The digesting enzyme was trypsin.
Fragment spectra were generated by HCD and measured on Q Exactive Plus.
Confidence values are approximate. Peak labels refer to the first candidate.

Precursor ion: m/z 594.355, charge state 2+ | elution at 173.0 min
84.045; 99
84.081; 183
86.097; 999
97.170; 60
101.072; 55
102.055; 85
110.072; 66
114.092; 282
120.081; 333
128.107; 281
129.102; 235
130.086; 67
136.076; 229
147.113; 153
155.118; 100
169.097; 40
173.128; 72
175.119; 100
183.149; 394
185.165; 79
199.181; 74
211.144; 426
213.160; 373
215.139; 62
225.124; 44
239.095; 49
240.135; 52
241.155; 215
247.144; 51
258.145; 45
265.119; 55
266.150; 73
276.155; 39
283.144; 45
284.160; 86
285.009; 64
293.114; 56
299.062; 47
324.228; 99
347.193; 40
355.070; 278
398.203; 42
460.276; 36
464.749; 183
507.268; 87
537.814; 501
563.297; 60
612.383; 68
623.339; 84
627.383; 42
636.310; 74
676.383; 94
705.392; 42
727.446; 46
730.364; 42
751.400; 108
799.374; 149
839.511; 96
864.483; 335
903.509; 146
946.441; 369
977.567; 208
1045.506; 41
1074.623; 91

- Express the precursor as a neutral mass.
  Neutral mass: 1186.695 Da; formula: (m/z − 1.00728) × 2.

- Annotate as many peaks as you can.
  147.113 y1 +K
276.155 y2 +E
347.193 y3 +A
460.276 y4 +L
623.339 y5 +Y
751.400 y6 +Q
864.483 y7 +I
977.567 y8 +I
1074.623 y9 +P
537.814 y9^2
211.144 b2 +LP
324.228 b3 +I
129.102 y1-18
130.086 y1-17
258.145 y2-18
183.149 a2
84.045 immonium E-18
84.081 immonium K-17
86.097 immonium L/I
101.072 immonium Q
102.055 immonium E
136.076 immonium Y

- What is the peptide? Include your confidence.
  * LPIIQYLAEK (prob. 99%)

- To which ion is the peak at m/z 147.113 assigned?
  Assignment for m/z 147.113: y1, i.e. the last residue (K), charge 1+.

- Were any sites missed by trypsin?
  Zero missed sites.

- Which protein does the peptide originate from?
  Transcription-associated protein 1 (Nipped-A, Q8I8U7), residues 1085 to 1094.